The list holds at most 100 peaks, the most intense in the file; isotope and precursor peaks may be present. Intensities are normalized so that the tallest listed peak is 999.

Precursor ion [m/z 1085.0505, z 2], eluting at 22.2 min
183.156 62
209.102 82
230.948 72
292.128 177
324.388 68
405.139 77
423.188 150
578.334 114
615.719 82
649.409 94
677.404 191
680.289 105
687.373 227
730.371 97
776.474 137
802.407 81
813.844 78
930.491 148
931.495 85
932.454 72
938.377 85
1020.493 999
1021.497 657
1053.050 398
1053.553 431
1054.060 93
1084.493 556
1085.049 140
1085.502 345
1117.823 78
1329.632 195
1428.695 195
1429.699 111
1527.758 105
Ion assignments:
m/z 1053.553: prec-CH4SO++ isotope
m/z 1053.050: prec-CH4SO++
m/z 687.373: y(6)
m/z 1329.632: y(12)-CH4SO
m/z 1428.695: y(13)-CH4SO
m/z 677.404: b(7)
m/z 930.491: y(8)
m/z 1085.049: prec++
m/z 776.474: b(8)
m/z 578.334: b(6)
m/z 1429.699: y(13)-CH4SO isotope
m/z 1527.758: y(14)-CH4SO
m/z 649.409: a(7)
m/z 1054.060: prec-CH4SO++ 2nd isotope
m/z 931.495: y(8) isotope
m/z 802.407: y(7)
m/z 932.454: b(18)-H2O++
Proposed peptides: {"KLGAAHVVNSM[Oxidation]DKDAAEQIR": "high"}
Mods: oxidation on M11; Explained intensity: 43%; Species: Flavobacterium johnsoniae; Neutral mass: 2168.086 Da; Residues whose order the peaks leave open: K1-H6, N9-D12, A15-R20

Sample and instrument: This sample is of Flavobacterium johnsoniae UW101 origin. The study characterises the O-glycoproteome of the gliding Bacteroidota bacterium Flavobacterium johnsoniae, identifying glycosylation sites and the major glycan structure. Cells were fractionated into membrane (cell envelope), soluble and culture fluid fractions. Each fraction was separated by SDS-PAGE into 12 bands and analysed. The sample: strain: UW101; material: soluble fraction; extract: SDS-PAGE gel bands, trypsin digest. Proteolysis was carried out with trypsin. Data were collected on Orbitrap Fusion Lumos.